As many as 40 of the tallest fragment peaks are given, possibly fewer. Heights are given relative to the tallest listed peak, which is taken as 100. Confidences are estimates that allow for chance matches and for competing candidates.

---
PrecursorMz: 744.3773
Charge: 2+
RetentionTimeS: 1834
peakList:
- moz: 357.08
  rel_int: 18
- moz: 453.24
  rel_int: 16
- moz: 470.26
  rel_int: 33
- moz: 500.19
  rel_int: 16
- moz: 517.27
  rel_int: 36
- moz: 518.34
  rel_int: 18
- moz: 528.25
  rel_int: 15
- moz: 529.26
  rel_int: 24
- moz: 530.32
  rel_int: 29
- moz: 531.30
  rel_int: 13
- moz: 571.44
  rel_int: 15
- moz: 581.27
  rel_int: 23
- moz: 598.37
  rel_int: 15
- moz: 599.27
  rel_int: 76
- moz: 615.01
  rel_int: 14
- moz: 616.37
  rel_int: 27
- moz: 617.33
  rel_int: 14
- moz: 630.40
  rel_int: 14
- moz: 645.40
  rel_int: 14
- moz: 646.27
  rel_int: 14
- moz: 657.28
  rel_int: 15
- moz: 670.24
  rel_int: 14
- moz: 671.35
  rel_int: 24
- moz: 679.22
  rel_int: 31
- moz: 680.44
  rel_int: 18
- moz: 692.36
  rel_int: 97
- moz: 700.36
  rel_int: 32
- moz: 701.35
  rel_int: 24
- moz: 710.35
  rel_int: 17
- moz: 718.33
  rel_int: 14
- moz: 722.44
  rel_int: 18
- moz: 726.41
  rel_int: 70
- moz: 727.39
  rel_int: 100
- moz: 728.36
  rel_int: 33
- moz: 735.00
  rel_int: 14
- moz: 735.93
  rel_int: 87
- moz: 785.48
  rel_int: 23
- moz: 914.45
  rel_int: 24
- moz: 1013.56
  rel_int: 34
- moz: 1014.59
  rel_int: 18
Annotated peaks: 500.19 a4, 528.25 b4, 615.01 b10^2+, 657.28 b5, 679.22 b11^2+, 785.48 b6, 914.45 b7, 1013.56 b8, 1014.59 b8 isotope
Best match: RNEQEKEVTNQL (secure, 99%)
Modifications: none; Share of listed intensity explained: 17%; Neutral mass: 1486.740 Da; Stretches of unproven order: R1-Q4, T9-N10

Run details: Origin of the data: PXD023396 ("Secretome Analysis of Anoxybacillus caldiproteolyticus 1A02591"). The sample derives from Thermaerobacillus caldiproteolyticus. Experimental condition: strain: 1A02591; material: culture supernatant (secretome); medium: casein medium (0.3% casein, 0.2% yeast extract, artificial seawater, pH 7.5); time: 12 h growth at 55°C; extract: TCA/acetone precipitated proteins, trypsin digest; genome: JAEILW000000000. Proteolysis was carried out with trypsin. Acquired on LTQ Orbitrap Elite with CID. Expect fragment mass errors of up to 0.5 m/z.